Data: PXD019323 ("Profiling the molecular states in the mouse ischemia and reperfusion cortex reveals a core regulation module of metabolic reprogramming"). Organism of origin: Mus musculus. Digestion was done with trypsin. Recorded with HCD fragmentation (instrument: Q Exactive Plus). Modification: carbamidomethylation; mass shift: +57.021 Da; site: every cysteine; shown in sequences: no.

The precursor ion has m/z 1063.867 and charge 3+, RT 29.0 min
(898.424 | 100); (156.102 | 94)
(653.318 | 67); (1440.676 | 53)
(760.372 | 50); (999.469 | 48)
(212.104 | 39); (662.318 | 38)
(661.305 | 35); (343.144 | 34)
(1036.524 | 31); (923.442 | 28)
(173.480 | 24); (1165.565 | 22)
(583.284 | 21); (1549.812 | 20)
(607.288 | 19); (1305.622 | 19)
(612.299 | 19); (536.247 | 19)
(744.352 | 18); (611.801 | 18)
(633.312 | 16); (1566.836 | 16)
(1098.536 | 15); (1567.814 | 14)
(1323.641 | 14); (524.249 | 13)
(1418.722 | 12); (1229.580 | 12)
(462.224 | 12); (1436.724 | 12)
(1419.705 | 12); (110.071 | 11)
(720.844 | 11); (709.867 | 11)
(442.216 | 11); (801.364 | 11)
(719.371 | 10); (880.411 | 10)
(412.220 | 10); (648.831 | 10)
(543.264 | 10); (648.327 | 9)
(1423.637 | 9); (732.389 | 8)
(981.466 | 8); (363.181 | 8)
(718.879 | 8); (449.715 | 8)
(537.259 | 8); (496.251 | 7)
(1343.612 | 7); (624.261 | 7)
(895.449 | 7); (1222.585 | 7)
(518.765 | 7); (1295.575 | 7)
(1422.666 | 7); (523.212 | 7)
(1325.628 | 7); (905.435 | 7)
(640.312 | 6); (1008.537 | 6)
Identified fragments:
- y8, 898.424
- b12-H2O(2+), 653.318
- y13, 1440.676
- b7, 760.372
- y9, 999.469
- int PN, 212.104
- b12(2+), 662.318
- b6, 661.305
- int PNM, 343.144
- b9, 1036.524
- b8, 923.442
- b10, 1165.565
- b10(2+), 583.284
- b14, 1549.812
- y5, 607.288
- b12-H2O, 1305.622
- b11(2+) isotope, 612.299
- y4, 536.247
- y6, 744.352
- b11(2+), 611.801
- a6, 633.312
- y10, 1098.536
- b12, 1323.641
- b5, 524.249
- b13-H2O, 1418.722
- y11, 1229.580
- b8(2+), 462.224
- b13, 1436.724
- imm. H, 110.071
- y13(2+), 720.844
- b13-H2O(2+), 709.867
- int PNMV, 442.216
- y7, 801.364
- y8-H2O, 880.411
- int K[Lactyl]PN, 412.220
- int K[Lactyl]PNM, 543.264
- y13-NH3, 1423.637
- y9-H2O, 981.466
- int PGHA, 363.181
- y8(2+), 449.715
- int HHVY, 537.259
- a5, 496.251
- y12, 1343.612
- int PGHACT, 624.261
- a8, 895.449
- b11, 1222.585
- b9(2+), 518.765
- y13-H2O, 1422.666
- int PGHAC, 523.212
- y12-H2O, 1325.628
- b8-H2O, 905.435
- int PNMVTP, 640.312
First choice: ALSDHHVYLEGTLLK[Lactyl]PNMVTPGHACTQK 0.90
PTMs: lactylation on K15 | Theoretical neutral mass: 3188.5747 Da | Intensity explained: 82% | Neutral mass: 3188.579 Da